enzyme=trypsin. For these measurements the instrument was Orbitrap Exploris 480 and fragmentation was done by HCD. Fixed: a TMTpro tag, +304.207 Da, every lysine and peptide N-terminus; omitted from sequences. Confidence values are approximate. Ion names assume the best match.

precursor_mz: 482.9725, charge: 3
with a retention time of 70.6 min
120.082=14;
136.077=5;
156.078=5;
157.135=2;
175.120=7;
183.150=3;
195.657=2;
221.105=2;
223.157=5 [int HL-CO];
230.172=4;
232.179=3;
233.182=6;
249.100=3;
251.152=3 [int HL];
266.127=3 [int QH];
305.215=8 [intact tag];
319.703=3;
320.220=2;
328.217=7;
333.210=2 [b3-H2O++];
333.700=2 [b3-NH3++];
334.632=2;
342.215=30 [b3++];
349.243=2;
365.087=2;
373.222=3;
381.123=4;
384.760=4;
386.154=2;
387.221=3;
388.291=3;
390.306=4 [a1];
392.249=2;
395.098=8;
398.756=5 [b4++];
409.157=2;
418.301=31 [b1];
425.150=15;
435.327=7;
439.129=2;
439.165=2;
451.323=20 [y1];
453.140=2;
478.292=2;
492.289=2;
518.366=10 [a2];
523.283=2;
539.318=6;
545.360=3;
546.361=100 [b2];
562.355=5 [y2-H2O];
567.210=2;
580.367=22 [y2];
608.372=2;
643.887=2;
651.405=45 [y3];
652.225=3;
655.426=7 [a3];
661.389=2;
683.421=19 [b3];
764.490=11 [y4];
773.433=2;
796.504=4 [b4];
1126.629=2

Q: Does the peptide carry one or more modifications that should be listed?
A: No.

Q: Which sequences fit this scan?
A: LQHLAEK
How sure: confident

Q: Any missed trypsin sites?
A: No missed cleavages.

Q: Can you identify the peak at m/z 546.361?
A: m/z: 546.361 | Ion: b2 | Description: the first 2 residues (LQ), charge 1+

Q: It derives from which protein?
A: Alpha-actinin-3 (Actn3, O88990), residues 405 to 411.

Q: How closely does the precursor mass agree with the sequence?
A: The theoretical m/z is 482.9690, which gives an error of +7.3 ppm.